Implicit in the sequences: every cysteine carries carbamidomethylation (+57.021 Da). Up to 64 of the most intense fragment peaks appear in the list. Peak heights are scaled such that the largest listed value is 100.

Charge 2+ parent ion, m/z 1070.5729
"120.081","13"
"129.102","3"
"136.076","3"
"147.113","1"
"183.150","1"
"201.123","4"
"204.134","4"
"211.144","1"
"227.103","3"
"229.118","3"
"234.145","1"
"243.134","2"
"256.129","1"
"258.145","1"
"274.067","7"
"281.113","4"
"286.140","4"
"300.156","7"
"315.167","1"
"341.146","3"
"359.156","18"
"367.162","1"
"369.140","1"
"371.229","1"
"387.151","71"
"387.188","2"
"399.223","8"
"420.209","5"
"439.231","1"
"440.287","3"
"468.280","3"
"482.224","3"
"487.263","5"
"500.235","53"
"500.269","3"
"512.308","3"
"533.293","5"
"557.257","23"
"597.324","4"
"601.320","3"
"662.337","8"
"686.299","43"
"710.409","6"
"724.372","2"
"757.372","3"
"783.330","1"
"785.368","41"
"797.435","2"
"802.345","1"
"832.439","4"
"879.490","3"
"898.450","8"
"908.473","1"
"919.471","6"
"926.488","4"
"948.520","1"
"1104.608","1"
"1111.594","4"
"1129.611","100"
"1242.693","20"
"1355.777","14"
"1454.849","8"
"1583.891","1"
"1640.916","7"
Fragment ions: 129.102 = y1-H2O | 147.113 = y1 | 183.150 = int(IP-CO) | 201.123 = int(LS) | 204.134 = y2 | 211.144 = int(IP) | 229.118 = int(DI) | 243.134 = int(IE) | 258.145 = int(LSG) | 274.067 = b2 | 286.140 = int(GEV) | 300.156 = int(IGE) | 315.167 = y3-H2O | 359.156 = a3 | 369.140 = b3-H2O | 371.229 = int(LSGI) | 387.151 = b3 | 387.188 = int(SGIE) | 399.223 = int(DIIG) | 420.209 = y4 | 468.280 = int(PLSGI) | 482.224 = b4-H2O | 500.235 = b4 | 533.293 = y5 | 557.257 = b5 | 597.324 = int(PLSGIE) | 662.337 = y6 | 686.299 = b6 | 757.372 = a7 | 785.368 = b7 | 832.439 = y8 | 898.450 = b8 | 919.471 = y9 | 1111.594 = y11-H2O | 1129.611 = y11 | 1242.693 = y12 | 1355.777 = y13 | 1454.849 = y14 | 1583.891 = y15 | 1640.916 = y16
Hits: {"[+43.0058]-DDIIGEVLIPLSGIELSEGK": 0.99}
Molecular formula: C94H158N22O34
Theoretical neutral mass: 2139.1311 Da
Error: +0.1 ppm
Bonds covered: 15 of 19
Protein's organism: Homo sapiens
Precursor neutral mass: 2139.131 Da

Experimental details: Organism(s): Homo sapiens. Sample conditions: method: Q Exactive. The proteins underwent trypsin digestion. Fragmentation method: HCD.